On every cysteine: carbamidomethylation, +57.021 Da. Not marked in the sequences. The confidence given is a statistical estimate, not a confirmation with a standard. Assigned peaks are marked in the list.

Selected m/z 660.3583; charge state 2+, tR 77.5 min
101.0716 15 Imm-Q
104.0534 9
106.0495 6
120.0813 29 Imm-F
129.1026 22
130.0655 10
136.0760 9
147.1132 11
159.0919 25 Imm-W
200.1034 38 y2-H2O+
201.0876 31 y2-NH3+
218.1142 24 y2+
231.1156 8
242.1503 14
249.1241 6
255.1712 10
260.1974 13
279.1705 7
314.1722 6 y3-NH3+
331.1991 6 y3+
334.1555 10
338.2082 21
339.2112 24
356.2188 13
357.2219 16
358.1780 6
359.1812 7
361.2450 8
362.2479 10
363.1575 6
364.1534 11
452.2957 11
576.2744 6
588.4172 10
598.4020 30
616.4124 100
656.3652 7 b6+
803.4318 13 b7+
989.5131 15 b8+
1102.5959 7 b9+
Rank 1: VKDALEFWLQA
Confidence: fairly confident
Modifications: none
Chemical formula: C63H94N14O17
Theoretical neutral mass: 1318.6921 Da
Intensity explained: 34%
Bond coverage: 4 of 10
Organism: Homo sapiens
Termini: one end was not made by the enzyme
Residues whose order the peaks leave open: V1-E6, Q10-A11

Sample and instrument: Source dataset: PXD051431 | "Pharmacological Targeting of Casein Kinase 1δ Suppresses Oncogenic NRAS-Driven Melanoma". The biological source of the sample is Homo sapiens. Recorded for this sample: strain: SK-MEL-103; material: cells; treatment: bait: FLAG-S-NRAS Q61R; extract: tandem affinity purification (anti-FLAG then S-protein). Protease for the digest: trypsin. How were the spectra acquired? On Q Exactive, using HCD.